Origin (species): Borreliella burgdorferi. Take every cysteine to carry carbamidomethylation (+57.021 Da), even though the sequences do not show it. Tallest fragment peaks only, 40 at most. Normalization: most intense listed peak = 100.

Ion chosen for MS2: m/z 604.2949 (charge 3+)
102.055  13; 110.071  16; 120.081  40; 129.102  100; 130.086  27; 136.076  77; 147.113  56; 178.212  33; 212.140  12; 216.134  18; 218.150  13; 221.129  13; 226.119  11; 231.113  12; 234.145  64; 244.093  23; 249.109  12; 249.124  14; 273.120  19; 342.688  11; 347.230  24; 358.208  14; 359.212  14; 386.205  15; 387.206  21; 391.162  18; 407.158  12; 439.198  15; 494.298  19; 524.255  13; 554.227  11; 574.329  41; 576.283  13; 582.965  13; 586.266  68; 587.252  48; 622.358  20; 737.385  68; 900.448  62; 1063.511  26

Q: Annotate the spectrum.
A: y1 +K (147.11), y2 +S (234.15), y3 +I (347.23), y4 +F (494.30), y5 +Q (622.36), y6 +D (737.39), y7 +Y (900.45), y8 +Y (1063.51), y1-18 (129.10), y1-17 (130.09), y2-18 (216.13), b2-64 (212.14), parent-64^3 (582.97), DQ internal (244.09), DQF internal (391.16), YDQ internal (407.16), YDQF internal (554.23), imm E (102.06), imm F (120.08), imm Y (136.08)

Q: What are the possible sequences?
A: M(ox)KNKTEYYDQFISK 99%